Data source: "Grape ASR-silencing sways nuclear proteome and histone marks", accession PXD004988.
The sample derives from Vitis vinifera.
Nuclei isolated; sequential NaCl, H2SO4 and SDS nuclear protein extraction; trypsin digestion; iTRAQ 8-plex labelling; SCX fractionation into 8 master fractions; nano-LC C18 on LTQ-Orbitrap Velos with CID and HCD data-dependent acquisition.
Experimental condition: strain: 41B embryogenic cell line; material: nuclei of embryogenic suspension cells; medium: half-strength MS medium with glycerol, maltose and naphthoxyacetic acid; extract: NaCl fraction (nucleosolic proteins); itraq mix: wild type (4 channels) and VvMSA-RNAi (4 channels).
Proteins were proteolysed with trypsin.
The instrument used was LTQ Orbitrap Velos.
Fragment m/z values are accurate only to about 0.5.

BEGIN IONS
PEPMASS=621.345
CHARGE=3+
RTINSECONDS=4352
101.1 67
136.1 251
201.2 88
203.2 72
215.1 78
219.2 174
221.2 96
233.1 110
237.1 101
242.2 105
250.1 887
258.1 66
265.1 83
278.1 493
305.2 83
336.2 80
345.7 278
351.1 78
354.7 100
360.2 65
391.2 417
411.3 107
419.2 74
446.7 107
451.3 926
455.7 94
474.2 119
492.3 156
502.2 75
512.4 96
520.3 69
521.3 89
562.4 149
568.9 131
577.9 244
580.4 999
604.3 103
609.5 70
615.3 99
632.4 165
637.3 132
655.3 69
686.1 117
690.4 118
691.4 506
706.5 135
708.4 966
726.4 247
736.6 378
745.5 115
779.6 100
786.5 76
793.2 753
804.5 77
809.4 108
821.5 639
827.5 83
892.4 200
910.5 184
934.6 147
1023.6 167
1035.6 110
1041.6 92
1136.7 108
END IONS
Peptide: NYITYATTLLQEK(itraq8)
Assignment confidence: high
Modified residues: an iTRAQ 8-plex tag on K13
Elemental formula: C78[13C]7H136N19[15N]O26
Assignments: 136.1 = immonium Y, 250.1 = a2, 278.1 = b2, 354.7 = y3²⁺ or b6-H2O²⁺, 391.2 = b3, 411.3 = y4²⁺, 451.3 = y1, 455.7 = b8-H2O²⁺, 474.2 = b4-H2O, 492.3 = b4, 512.4 = b9-H2O²⁺, 521.3 = b9²⁺, 562.4 = y2-H2O, 568.9 = y7²⁺ or b10-H2O²⁺, 577.9 = b10²⁺, 580.4 = y2, 604.3 = y8²⁺, 615.3 = precursor-H2O³⁺, 637.3 = b5-H2O, 655.3 = b5, 686.1 = y9²⁺, 690.4 = y3-H2O, 691.4 = y3-NH3, 706.5 = b12²⁺, 708.4 = y3, 726.4 = b6, 736.6 = y10²⁺, 793.2 = y11²⁺, 804.5 = y4-NH3, 809.4 = b7-H2O, 821.5 = y4, 827.5 = b7, 910.5 = b8-H2O, 934.6 = y5, 1023.6 = b9-H2O, 1035.6 = y6, 1041.6 = b9, 1136.7 = y7